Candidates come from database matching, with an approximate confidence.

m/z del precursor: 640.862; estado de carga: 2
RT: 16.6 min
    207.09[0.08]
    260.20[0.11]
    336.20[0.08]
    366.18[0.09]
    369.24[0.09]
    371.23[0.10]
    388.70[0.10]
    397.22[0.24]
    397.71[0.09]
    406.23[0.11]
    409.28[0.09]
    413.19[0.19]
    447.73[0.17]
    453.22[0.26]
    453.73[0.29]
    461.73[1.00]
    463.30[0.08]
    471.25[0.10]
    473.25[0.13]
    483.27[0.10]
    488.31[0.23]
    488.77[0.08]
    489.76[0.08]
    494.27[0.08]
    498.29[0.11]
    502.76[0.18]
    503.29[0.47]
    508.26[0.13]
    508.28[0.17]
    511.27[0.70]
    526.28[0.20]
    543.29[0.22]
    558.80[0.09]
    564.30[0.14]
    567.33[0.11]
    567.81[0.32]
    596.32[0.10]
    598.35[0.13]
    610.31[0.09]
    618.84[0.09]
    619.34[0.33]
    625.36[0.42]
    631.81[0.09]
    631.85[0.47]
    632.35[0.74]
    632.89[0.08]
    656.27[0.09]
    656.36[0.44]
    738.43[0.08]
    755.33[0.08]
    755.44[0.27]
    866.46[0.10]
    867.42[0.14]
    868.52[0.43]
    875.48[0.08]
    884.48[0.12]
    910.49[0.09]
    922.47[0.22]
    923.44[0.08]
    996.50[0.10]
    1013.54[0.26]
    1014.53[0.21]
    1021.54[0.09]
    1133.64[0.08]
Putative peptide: FGAHLVIHSATK - 0.90
Formula: C59H93N17O15
Explained intensity: 38%
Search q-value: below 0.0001
Protein match: O-succinylhomoserine sulfhydrylase (metZ, A0AAC9D0M1)
Explained peaks:
    207.09[0.08] = ?
    260.20[0.11] = ?
    336.20[0.08] = ?
    366.18[0.09] = ?
    369.24[0.09] = ?
    371.23[0.10] = ?
    388.70[0.10] = ?
    397.22[0.24] = ?
    397.71[0.09] = ?
    406.23[0.11] = y4
    409.28[0.09] = ?
    413.19[0.19] = b4
    447.73[0.17] = ?
    453.22[0.26] = ?
    453.73[0.29] = ?
    461.73[1.00] = ?
    463.30[0.08] = int. HLVI
    471.25[0.10] = ?
    473.25[0.13] = ?
    483.27[0.10] = ?
    488.31[0.23] = ?
    488.77[0.08] = ?
    489.76[0.08] = ?
    494.27[0.08] = ?
    498.29[0.11] = ?
    502.76[0.18] = ?
    503.29[0.47] = y9 2+
    508.26[0.13] = b5-H2O
    508.28[0.17] = b10-H2O 2+
    511.27[0.70] = ?
    526.28[0.20] = b5
    543.29[0.22] = y5
    558.80[0.09] = b11-H2O 2+
    564.30[0.14] = ?
    567.33[0.11] = y11 2+
    567.81[0.32] = b11 2+
    596.32[0.10] = ?
    598.35[0.13] = ?
    610.31[0.09] = ?
    618.84[0.09] = ?
    619.34[0.33] = ?
    625.36[0.42] = ?
    631.81[0.09] = ?
    631.85[0.47] = p-H2O 2+
    632.35[0.74] = p-NH3 2+
    632.89[0.08] = ?
    656.27[0.09] = ?
    656.36[0.44] = y6
    738.43[0.08] = b7
    755.33[0.08] = ?
    755.44[0.27] = y7
    866.46[0.10] = ?
    867.42[0.14] = ?
    868.52[0.43] = y8
    875.48[0.08] = b8
    884.48[0.12] = ?
    910.49[0.09] = ?
    922.47[0.22] = ?
    923.44[0.08] = ?
    996.50[0.10] = ?
    1013.54[0.26] = ?
    1014.53[0.21] = ?
    1021.54[0.09] = ?
    1133.64[0.08] = y11

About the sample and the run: Sample from Flavobacterium sp. F52. Experimental condition: strain: DSM2064 (UW101); material: whole cells; medium: minimal A medium with xyloglucan. Proteins were digested with trypsin. Run on Orbitrap Fusion.